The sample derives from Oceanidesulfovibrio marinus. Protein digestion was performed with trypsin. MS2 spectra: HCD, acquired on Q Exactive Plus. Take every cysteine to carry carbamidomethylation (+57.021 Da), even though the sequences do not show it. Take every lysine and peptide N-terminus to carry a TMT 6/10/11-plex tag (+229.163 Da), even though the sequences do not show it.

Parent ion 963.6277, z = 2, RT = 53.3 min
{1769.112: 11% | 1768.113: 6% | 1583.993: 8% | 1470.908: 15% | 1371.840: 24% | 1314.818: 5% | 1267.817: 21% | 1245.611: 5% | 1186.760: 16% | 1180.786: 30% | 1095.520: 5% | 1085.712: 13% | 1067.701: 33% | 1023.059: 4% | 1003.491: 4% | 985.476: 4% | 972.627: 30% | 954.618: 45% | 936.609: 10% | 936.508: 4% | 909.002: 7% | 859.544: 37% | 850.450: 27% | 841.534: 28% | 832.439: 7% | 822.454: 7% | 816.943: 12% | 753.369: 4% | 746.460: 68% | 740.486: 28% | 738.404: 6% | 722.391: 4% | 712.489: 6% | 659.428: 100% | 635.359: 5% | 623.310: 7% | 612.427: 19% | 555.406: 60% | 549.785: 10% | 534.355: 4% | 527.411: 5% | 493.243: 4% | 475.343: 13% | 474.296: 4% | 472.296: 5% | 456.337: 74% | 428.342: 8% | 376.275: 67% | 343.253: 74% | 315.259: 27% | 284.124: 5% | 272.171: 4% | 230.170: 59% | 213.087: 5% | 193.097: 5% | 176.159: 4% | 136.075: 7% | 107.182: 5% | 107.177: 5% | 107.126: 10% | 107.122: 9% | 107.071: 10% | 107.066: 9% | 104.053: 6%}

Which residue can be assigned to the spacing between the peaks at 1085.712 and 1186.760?
A residue mass of 101.048, that of threonine (T), matches the observed gap of 101.048.

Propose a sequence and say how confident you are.
IIVGQTIILSPSVK
Assignment confidence: 99%

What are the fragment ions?
376.275 is y1 +K | 475.343 is y2 +V | 659.428 is y4 +PS | 746.460 is y5 +S | 859.544 is y6 +L | 972.627 is y7 +I | 1085.712 is y8 +I | 1186.760 is y9 +T | 1314.818 is y10 +Q | 1371.840 is y11 +G | 1470.908 is y12 +V | 1583.993 is y13 +I | 343.253 is b1 +I | 456.337 is b2 +I | 555.406 is b3 +V | 612.427 is b4 +G | 740.486 is b5 +Q | 841.534 is b6 +T | 954.618 is b7 +I | 1067.701 is b8 +I | 1180.786 is b9 +L | 1267.817 is b10 +S | 534.355 is y8-H2O++ | 936.609 is b7-H2O | 315.259 is a1 | 428.342 is a2 | 527.411 is a3 | 712.489 is a5 | 230.170 is whole tag

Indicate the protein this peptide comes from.
Amino acid ABC transporter substrate-binding protein (DQK91_19230, A0A6P1ZBH2), residues 122 to 135.

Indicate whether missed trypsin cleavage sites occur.
Zero.

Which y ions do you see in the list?
y1, y2, y4, y5, y6, y7, y8, y9, y10, y11, y12 and y13.